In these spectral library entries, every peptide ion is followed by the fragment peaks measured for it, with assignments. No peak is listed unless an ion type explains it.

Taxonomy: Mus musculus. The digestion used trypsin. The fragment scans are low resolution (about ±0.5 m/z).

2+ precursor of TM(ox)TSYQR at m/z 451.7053
136.05 <19> (imm. Y)
157.09 <35> (y1-H2O+)
175.13 <100> (y1+)
249.14 <40> (b2+)
277.16 <17> (y4++)
286.15 <16> (y2-NH3+)
303.20 <13> (y2+)
466.33 <24> (y3+)
553.30 <37> (y4+)
654.33 <68> (y5+)
655.29 <25> (y5+ M+1)
Chance of being right: 99%

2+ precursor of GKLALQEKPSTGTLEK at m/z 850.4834
129.08 <61> (y1-H2O+)
186.16 <62> (b2+)
258.13 <28> (y2-H2O+)
281.17 <30> (b3-H2O+)
299.21 <31> (b3+)
370.26 <52> (b4+)
648.37 <20> (y6+)
832.42 <100> (y8+)
833.42 <30> (y8+ M+1)
960.56 <35> (y9+)
961.43 <16> (y9+ M+1)
1089.45 <31> (y10+)
Chance of being right: 99%

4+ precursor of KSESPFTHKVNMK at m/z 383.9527
110.07 <54> (imm. H)
120.06 <68> (imm. F)
129.07 <100> (y1-H2O+)
147.09 <32> (y1+)
198.14 <9> (b2-H2O+)
199.12 <18> (b2-NH3+)
278.13 <10> (y2+)
345.16 <16> (b3+)
378.75 <36> (y6++)
392.18 <21> (y3+)
404.26 <9> (a4+)
414.18 <26> (b4-H2O+)
429.38 <17> (y7++)
432.23 <21> (b4+)
491.31 <22> (y4+)
551.38 <9> (y9++)
619.39 <29> (y5+)
620.37 <13> (y5+ M+1)
756.46 <11> (y6+)
Chance of being right: 99%